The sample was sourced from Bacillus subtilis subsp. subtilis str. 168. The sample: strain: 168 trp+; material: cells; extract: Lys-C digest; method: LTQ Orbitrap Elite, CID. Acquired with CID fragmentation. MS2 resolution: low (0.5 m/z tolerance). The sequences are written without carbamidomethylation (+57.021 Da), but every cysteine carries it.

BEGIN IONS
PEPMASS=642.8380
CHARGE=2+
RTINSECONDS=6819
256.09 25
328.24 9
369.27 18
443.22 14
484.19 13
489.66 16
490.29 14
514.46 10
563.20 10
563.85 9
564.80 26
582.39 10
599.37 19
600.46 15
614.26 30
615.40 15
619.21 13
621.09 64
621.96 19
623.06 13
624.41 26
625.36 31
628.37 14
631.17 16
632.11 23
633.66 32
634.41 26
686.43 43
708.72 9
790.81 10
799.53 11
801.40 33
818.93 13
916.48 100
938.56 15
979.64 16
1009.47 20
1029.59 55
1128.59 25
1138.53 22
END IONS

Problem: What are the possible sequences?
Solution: [Carbamyl]-IVLDDPELAEK (confidence 85%)

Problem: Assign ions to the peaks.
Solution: 256.09 b2 | 369.27 b3 | 443.22 y4-NH3 | 484.19 b4 | 564.80 y10++ | 599.37 b5 | 633.66 precursor-H2O++ | 686.43 y6 | 801.40 y7 | 916.48 y8 | 938.56 b8 | 1009.47 b9 | 1029.59 y9 | 1128.59 y10 | 1138.53 b10

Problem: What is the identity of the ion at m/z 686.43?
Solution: The peak at m/z 686.43 is the ion y6, which here means the last 6 residues (PELAEK), charge 1+.

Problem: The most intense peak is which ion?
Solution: The peak at m/z 916.48 comes from y8, that is, the last 8 residues (DDPELAEK), charge 1+.

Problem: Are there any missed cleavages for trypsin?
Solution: There are none.